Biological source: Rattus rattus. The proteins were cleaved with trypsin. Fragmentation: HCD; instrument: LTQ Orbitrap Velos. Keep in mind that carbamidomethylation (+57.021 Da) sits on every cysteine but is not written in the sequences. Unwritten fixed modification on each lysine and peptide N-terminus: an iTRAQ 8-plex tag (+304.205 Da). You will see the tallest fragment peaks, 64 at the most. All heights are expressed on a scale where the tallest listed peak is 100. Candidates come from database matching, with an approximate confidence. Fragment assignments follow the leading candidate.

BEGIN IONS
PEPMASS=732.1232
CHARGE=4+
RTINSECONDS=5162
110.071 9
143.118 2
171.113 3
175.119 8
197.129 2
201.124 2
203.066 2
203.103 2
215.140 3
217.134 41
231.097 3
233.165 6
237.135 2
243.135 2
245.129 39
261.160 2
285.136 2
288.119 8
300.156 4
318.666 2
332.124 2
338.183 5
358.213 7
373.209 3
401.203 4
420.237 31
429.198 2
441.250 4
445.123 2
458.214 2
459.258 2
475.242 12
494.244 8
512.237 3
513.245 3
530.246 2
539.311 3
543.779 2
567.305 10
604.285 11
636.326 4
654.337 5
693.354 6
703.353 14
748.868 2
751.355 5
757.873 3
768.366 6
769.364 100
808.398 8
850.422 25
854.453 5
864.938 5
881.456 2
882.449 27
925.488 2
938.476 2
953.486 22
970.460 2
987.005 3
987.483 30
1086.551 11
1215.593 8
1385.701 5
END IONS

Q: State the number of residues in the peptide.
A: 22 residues long.

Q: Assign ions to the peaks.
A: 175.119 (y1 +R), 338.183 (y2 +Y), 475.242 (y3 +H), 604.285 (y4 +E), 703.353 (y5 +V), 850.422 (y6 +F), 987.483 (y7 +H), 494.244 (y7^2), 1086.551 (y8 +V), 543.779 (y8^2), 1215.593 (y9 +E), 1385.701 (y11 +GL), 693.354 (y11^2), 757.873 (y12^2 +E), 808.398 (y13^2 +T), 864.938 (y14^2 +I), 938.476 (y15^2 +F), 987.005 (y16^2 +P), 420.237 (b1 +D), 567.305 (b2 +F), 654.337 (b3 +S), 769.364 (b4 +D), 882.449 (b5 +L), 953.486 (b6 +A), 458.214 (y3-17), 970.460 (y7-17), 748.868 (y12-18^2), 636.326 (b3-18), 751.355 (b4-18), 539.311 (a2), 854.453 (a5), 925.488 (a6), 143.118 (int. GL-28), 171.113 (int. GL), 197.129 (int. IT-18), 203.066 (int. SD), 203.103 (int. TE-28), 215.140 (int. IT), 217.134 (int. PF-28), 231.097 (int. TE), 233.165 (int. FI-28), 237.135 (int. VH), 243.135 (int. LE), 245.129 (int. PF), 261.160 (int. FI), 285.136 (int. HF), 288.119 (int. TEG), 300.156 (int. DLA), 358.213 (int. PFI), 401.203 (int. ITEG), 429.198 (int. EGLE), 459.258 (int. PFIT), 513.245 (int. EVHF), 110.071 (immonium H)

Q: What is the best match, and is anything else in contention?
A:
1. DFSDLAPFITEGLEVHFVEHYR [0.99]

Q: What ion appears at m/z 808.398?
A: Assignment for m/z 808.398: y13^2, i.e. the last 13 residues (TEGLEVHFVEHYR), charge 2+.